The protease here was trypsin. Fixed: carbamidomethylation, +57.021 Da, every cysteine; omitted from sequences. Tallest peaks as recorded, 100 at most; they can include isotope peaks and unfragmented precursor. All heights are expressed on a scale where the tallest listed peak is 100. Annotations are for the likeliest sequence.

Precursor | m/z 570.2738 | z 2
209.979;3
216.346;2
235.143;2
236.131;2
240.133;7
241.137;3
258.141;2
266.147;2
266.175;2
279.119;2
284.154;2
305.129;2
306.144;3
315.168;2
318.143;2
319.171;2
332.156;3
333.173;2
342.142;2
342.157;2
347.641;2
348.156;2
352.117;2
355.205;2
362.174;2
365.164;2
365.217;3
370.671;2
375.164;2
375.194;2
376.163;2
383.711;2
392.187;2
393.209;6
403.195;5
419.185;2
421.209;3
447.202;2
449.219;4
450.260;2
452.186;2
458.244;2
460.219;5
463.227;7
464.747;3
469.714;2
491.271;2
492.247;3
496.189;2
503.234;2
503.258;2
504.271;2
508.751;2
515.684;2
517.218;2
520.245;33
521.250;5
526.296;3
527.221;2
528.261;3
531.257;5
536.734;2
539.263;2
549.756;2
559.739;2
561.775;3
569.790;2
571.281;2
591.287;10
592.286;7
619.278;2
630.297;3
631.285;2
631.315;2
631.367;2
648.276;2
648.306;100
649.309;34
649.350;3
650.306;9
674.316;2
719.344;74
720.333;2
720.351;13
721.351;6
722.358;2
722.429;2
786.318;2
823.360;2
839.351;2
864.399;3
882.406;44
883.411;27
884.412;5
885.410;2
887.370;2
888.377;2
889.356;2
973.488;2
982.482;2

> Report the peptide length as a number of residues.
Residue count: 13.

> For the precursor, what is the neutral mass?
It comes to 1138.533 Da, via (m/z − 1.00728) × 2.

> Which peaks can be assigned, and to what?
319.171 is y3+ +GSR, 463.227 is y5+ +GS, 520.245 is y6+ +G, 591.287 is y7+ +A, 648.306 is y8+ +G, 719.344 is y9+ +A, 882.406 is y10+ +Y, 258.141 is b3+ +ASV, 421.209 is b4+ +Y, 492.247 is b5+ +A, 630.297 is y8-H2O+, 631.285 is y8-NH3+, 864.399 is y10-H2O+, 240.133 is b3-H2O+, 403.195 is b4-H2O+, 531.257 is b6-H2O+, 521.250 is y6+ 13C, 592.286 is y7+ 13C, 649.309 is y8+ 13C, 650.306 is y8+ 13C2, 720.351 is y9+ 13C, 721.351 is y9+ 13C2, 722.358 is y9+ 13C3, 883.411 is y10+ 13C, 884.412 is y10+ 13C2, 885.410 is y10+ 13C3

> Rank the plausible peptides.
{"ASVYAGAGGSGSR": 0.99}

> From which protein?
Keratin, type I cytoskeletal 18 (KRT18, P05783), residues 33 to 45.

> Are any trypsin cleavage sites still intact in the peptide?
Zero missed sites.

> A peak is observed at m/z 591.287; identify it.
m/z 591.287: y7+, the last 7 residues (AGGSGSR), charge 1+.

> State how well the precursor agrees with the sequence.
Error in ppm: -3.2 (calculated m/z 570.2756).